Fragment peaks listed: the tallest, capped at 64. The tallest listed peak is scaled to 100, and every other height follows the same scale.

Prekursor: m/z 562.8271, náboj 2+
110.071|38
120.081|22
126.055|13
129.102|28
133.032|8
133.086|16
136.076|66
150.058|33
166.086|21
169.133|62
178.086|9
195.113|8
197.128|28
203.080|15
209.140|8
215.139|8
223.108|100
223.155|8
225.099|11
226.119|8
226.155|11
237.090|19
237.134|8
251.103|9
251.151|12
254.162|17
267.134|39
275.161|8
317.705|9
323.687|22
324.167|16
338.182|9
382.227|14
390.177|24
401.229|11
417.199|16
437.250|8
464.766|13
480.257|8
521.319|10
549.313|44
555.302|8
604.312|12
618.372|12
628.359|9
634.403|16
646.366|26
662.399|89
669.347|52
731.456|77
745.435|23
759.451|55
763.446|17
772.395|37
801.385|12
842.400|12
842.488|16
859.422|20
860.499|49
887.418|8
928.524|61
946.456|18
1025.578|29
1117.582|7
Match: VPPKVSHITF [near certain, 99%]
Modified residues: none
Formula: C54H85N13O13
Monoisotopic mass: 1123.6390 Da
Mass error: +0.6 ppm
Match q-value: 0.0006
From protein: Disintegrin and metalloproteinase domain-containing protein 10 (ADAM10, O14672)
Residues: 372-381
Residues the ladder does not order: P3-V5, S6-H7
Annotated peaks:
110.071|38 = immonium H
120.081|22 = immonium F
126.055|13 = n/a
129.102|28 = n/a
133.032|8 = n/a
133.086|16 = n/a
136.076|66 = n/a
150.058|33 = n/a
166.086|21 = y1
169.133|62 = a2
178.086|9 = n/a
195.113|8 = n/a
197.128|28 = b2
203.080|15 = n/a
209.140|8 = n/a
215.139|8 = n/a
223.108|100 = n/a
223.155|8 = n/a
225.099|11 = n/a
226.119|8 = n/a
226.155|11 = n/a
237.090|19 = n/a
237.134|8 = n/a
251.103|9 = n/a
251.151|12 = n/a
254.162|17 = n/a
267.134|39 = y2
275.161|8 = n/a
317.705|9 = n/a
323.687|22 = n/a
324.167|16 = internal VSH
338.182|9 = internal SHI
382.227|14 = n/a
390.177|24 = n/a
401.229|11 = n/a
417.199|16 = n/a
437.250|8 = internal VSHI
464.766|13 = y8++
480.257|8 = n/a
521.319|10 = n/a
549.313|44 = internal PKVSH
555.302|8 = n/a
604.312|12 = y5
618.372|12 = n/a
628.359|9 = n/a
634.403|16 = n/a
646.366|26 = internal PPKVSH
662.399|89 = internal PKVSHI
669.347|52 = n/a
731.456|77 = n/a
745.435|23 = b7
759.451|55 = n/a
763.446|17 = n/a
772.395|37 = n/a
801.385|12 = n/a
842.400|12 = n/a
842.488|16 = n/a
859.422|20 = n/a
860.499|49 = n/a
887.418|8 = n/a
928.524|61 = y8
946.456|18 = n/a
1025.578|29 = y9
1117.582|7 = n/a
Another precursor seems to contribute: RPFPGNMSSM, charge 2, m/z 562.25; its peaks: 150.058 y1 | 237.090 y2 | 254.162 b2 | 401.229 b3 | 555.302 b5 | 669.347 b6 | 887.418 b8

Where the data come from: The sample derives from Homo sapiens. Sample conditions: material: lung tumor tissue; clinical group: non-small cell lung carcinoma; extract: MHC class I immunoprecipitation (W6/32), eluted peptides. The peptides were measured without protease digestion. Measured on orbitrap.